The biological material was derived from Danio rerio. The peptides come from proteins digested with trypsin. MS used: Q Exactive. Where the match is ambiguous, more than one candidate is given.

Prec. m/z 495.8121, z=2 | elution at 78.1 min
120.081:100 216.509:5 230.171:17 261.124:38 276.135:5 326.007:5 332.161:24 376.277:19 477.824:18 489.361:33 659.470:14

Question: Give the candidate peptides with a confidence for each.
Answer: (+42.01)-AFAGILK(+229.16) - 0.99

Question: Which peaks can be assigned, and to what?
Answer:
- y1, 376.277
- y2, 489.361
- y4, 659.470
- b2, 261.124
- b3, 332.161
- int(FAG), 276.135
- immonium F, 120.081
- tag ion, 230.171